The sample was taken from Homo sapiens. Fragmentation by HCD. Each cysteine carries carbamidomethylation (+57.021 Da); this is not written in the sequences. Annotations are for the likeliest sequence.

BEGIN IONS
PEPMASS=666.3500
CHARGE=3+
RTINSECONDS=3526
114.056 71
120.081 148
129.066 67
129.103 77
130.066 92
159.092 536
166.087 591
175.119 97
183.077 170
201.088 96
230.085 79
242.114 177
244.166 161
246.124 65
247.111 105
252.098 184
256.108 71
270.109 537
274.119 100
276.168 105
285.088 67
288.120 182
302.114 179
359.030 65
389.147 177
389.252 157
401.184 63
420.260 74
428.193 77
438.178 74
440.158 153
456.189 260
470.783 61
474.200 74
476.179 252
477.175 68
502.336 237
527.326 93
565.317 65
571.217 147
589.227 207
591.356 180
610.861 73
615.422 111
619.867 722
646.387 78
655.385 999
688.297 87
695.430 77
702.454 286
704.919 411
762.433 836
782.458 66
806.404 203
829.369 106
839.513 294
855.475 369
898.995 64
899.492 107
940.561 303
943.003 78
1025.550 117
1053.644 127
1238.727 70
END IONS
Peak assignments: 114.056 (b1), 129.066 (int(AG)), 159.092 (imm W), 175.119 (y1), 183.077 (b2-H2O), 201.088 (b2), 246.124 (int(SW-CO)), 256.108 (int(SW-H2O)), 270.109 (b3-H2O), 274.119 (int(SW)), 276.168 (y2), 288.120 (b3), 302.114 (int(WD)), 389.147 (int(SWD)), 389.252 (y3), 401.184 (int(WDV)), 420.260 (y7(2+)), 456.189 (b4-H2O), 470.783 (y8(2+)), 474.200 (b4), 476.179 (int(SSWD)), 502.336 (y4), 527.326 (y9(2+)), 571.217 (b5-H2O), 589.227 (b5), 591.356 (y11(2+)), 610.861 (y12-H2O(2+)), 615.422 (y5), 619.867 (y12(2+)), 655.385 (y13(2+)), 688.297 (b6), 702.454 (y6), 704.919 (y14(2+)), 762.433 (y15(2+)), 839.513 (y7), 855.475 (y16(2+)), 898.995 (y17(2+)), 899.492 (y17(2+) M+1), 940.561 (y8), 1053.644 (y9), 1238.727 (y12)
Potential peptides: {"[Acetyl]-ASSWDVAGGALTHSLLLTR": 0.90}
Elemental formula: C88H141N25O28
Calculated monoisotopic mass: 1996.0378 Da
Intensity explained: 76%
Backbone bonds with an ion: 17 of 18
Protein's organism: Homo sapiens
Order not fixed by the main ion series: G9-A10